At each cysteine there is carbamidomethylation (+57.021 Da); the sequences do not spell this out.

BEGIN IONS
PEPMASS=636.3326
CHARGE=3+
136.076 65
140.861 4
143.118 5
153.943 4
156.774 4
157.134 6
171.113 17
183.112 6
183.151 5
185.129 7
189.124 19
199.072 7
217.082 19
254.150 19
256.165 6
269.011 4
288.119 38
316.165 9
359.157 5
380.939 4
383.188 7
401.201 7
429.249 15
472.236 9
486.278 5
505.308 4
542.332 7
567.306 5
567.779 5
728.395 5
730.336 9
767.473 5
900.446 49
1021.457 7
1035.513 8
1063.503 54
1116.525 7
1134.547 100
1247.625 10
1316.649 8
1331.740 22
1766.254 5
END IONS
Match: IPAFLGEDGYALSEAIAVA
Confidence in the match: 0.90
Chemical formula: C88H135N19O28 | Mass error: +1.9 ppm | Cleavages seen: 8 of 18 | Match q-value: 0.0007 | Neutral mass: 1905.976 Da | Cleavage: one end was not made by the enzyme
Peak assignments:
  136.076 imm Y
  157.134 int AL-CO
  171.113 y2-H2O
  183.151 a2
  185.129 int AL
  189.124 y2
  199.072 int SE-H2O
  217.082 int SE
  256.165 int AIA
  288.119 int SEA
  316.165 int PAF
  401.201 int ALSE
  429.249 b4
  542.332 b5
  728.395 b7
  900.446 b9
  1035.513 a10
  1063.503 b10
  1116.525 b11-H2O
  1134.547 b11
  1247.625 b12
  1316.649 b13-H2O

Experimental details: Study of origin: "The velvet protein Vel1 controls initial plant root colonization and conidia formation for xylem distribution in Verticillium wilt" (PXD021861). The origin of the sample is Verticillium dahliae JR2. Conditions of this sample: strain: JR2; material: mycelium; medium: potato dextrose medium; time: 72 h growth; extract: GFP-Trap affinity pull-down. Protease: trypsin. Spectra were acquired on Q Exactive HF. Charge deconvolution was applied to those fragments whose charge was readable.